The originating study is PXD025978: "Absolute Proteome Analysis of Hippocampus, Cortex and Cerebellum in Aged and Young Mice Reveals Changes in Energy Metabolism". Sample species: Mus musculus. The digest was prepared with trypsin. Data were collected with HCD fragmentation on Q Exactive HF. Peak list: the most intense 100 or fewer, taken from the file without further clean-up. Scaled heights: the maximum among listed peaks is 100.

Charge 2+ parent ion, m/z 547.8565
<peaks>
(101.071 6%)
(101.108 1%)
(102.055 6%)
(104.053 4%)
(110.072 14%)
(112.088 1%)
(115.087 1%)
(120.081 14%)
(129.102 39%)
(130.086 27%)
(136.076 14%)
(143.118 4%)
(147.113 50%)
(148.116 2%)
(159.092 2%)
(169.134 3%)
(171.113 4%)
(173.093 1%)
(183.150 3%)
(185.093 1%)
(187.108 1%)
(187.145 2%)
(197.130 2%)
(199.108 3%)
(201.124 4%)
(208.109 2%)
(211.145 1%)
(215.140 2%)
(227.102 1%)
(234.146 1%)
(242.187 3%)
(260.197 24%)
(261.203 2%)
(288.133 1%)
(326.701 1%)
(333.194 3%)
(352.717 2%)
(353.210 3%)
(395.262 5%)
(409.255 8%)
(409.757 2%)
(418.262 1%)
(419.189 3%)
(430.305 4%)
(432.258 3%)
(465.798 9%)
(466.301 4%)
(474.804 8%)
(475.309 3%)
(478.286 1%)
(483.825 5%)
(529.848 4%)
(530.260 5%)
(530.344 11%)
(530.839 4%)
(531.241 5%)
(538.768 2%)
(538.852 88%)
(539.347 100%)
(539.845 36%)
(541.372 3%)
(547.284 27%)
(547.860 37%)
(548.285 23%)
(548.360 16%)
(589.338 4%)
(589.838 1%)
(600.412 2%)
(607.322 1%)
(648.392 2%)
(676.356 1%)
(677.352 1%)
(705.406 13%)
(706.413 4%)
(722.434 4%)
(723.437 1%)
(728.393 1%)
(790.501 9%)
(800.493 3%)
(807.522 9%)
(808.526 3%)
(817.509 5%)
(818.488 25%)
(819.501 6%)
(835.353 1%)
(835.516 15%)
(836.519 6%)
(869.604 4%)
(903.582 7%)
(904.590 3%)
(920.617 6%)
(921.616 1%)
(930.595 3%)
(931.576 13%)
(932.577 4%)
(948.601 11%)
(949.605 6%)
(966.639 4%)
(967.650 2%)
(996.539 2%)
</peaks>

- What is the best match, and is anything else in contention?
  QPLRGIGILK
Reliability: high, 99%
Other candidates: -

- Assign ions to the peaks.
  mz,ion
101.071,a1
101.108,immonium K
112.088,immonium R-17
129.102,y1-18
130.086,y1-17
143.118,internal-GI-28
147.113,y1
148.116,y1 isotope
171.113,internal-GI
183.150,internal-PL-28
208.109,b2-18
211.145,internal-PL
242.187,y2-18
260.197,y2
261.203,y2 isotope
352.717,b7-18^2
353.210,b7-17^2
409.255,b8-18^2
409.757,b8-18^2 isotope
418.262,b8^2
430.305,y4
465.798,b9-18^2
466.301,b9-18^2 isotope
474.804,b9^2
475.309,b9^2 isotope
478.286,b4-17
483.825,y9^2
538.852,precursor-18^2
539.347,precursor-17^2
539.845,precursor-17^2 isotope
547.860,precursor^2
548.360,precursor^2 isotope
600.412,y6
648.392,b6-17
705.406,b7-17
706.413,b7-17 isotope
722.434,b7
723.437,b7 isotope
807.522,a8
808.526,a8 isotope
817.509,b8-18
818.488,b8-17
835.516,b8
836.519,b8 isotope
869.604,y8
930.595,b9-18
931.576,b9-17
932.577,b9-17 isotope
948.601,b9
949.605,b9 isotope
966.639,y9
967.650,y9 isotope

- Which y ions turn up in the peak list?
  y1, y2, y4, y6, y8 and y9.

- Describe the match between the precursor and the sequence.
  Taking 547.8559 as the calculated m/z, the error equals +1.2 ppm.

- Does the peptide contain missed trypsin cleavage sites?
  Yes, 1; the enzyme did not cut after R4.